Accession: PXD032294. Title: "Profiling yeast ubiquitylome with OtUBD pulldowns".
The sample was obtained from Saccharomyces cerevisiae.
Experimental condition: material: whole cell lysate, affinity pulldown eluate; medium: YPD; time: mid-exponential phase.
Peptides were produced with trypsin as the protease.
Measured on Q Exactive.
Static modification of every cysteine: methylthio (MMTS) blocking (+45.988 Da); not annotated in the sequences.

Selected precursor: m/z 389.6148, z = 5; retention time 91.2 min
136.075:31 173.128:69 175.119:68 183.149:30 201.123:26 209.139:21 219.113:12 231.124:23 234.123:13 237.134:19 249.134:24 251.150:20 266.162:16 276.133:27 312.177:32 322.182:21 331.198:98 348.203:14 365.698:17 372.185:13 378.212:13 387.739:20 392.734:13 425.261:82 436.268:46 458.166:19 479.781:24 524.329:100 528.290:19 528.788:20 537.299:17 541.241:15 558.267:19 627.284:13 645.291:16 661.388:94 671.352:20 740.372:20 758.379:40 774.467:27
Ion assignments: 136.075 = imm(Y); 173.128 = internal IS-CO; 175.119 = y1; 201.123 = internal IS; 209.139 = internal HV-CO; 237.134 = internal HV; 249.134 = b2-NH3; 251.150 = internal IH; 266.162 = b2; 312.177 = y2; 331.198 = y5^2; 348.203 = internal PIH; 387.739 = y6^2; 425.261 = y3; 436.268 = y7^2; 479.781 = y8^2; 524.329 = y4; 528.290 = y9-H2O^2; 528.788 = y9-H2O^2 iso1; 537.299 = y9^2; 541.241 = b4-NH3; 558.267 = b4; 661.388 = y5; 671.352 = b5; 740.372 = b6-H2O; 758.379 = b6; 774.467 = y6
Peptide matches:
1. KHYEISIDSPIHVLHR (99%)
Modifications: none | Calculated mass: 1943.0377 Da | Mass error: -0.1 ppm | Intensity explained: 81% | Cleavages seen: 13 of 15 | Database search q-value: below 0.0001 | Protein match: Arrestin-related trafficking adapter 3 (ALY2, P47029) | Organism: Saccharomyces cerevisiae | Stretches of unproven order: K1-H2, Y3-E4